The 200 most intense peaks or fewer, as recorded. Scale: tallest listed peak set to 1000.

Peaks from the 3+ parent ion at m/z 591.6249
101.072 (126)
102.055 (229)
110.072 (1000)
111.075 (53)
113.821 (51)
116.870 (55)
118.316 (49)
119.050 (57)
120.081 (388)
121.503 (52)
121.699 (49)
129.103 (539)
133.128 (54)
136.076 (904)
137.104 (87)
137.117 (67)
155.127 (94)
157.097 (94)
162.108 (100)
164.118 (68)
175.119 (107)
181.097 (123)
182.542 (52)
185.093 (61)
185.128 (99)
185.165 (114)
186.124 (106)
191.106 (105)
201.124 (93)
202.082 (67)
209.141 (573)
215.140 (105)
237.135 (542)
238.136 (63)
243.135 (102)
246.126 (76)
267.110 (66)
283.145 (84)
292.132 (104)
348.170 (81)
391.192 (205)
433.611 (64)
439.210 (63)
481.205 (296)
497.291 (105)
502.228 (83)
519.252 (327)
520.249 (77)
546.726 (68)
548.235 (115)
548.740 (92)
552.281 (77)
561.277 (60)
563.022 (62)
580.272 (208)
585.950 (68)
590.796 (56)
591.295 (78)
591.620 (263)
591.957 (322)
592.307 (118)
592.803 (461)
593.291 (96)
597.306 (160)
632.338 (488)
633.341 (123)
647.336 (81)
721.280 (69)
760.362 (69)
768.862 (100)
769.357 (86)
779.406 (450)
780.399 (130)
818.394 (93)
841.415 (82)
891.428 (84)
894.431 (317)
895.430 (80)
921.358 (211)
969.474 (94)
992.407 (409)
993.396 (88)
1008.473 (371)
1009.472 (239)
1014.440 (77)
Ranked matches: {"HVEDVGKNDFLQSER": 0.99}
PTMs: none | Backbone bonds with an ion: 11 of 14 | Source protein: Dystonin (DST, Q03001) | Residues: 3068-3082 | Protein's organism: Homo sapiens | Precursor neutral mass: 1771.853 Da | Residues the ladder does not order: E3-D4, G6-K7, S13-E14
Assignments:
- 110.072: imm(H)
- 209.141: a2
- 237.135: b2
- 129.103: int(VG-CO)
- 632.338: y5
- 779.406: y6
- 120.081: imm(F)
- 1008.473: y8
- 519.252: y4
- 591.957: precursor+++ M+1
- 894.431: y7
- 481.205: b4
- 591.620: precursor+++
- 1009.472: y8 M+1
- 102.055: imm(E)
- 580.272: b5
- 391.192: y3
- 597.306: y10++
- 101.072: imm(Q)
- 633.341: y5 M+1
- 175.119: y1
- 186.124: int(GK)
- 768.862: y13++
- 157.097: int(VG)
- 818.394: y14++
- 769.357: y13++ M+1
- 502.228: y4-NH3
- 348.170: b3-H2O
- 895.430: y7 M+1
- 552.281: a5
- 760.362: y13-NH3++
- 585.950: precursor-NH3+++
- 238.136: b2 M+1
- 439.210: y7-NH3++
- 111.075: imm(H) M+1

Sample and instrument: Sample organism: Homo sapiens. Sample conditions: material: cultured cells; method: SILAC triplex (light, medium, heavy), Q Exactive HCD DDA; mixed cell types: embryonic stem cells, embryonic stem cell-derived MSC, bone marrow-derived MSC; extract: cytosolic protein fraction; fraction: 2. Digestion: trypsin. For these spectra the fragmentation method was HCD.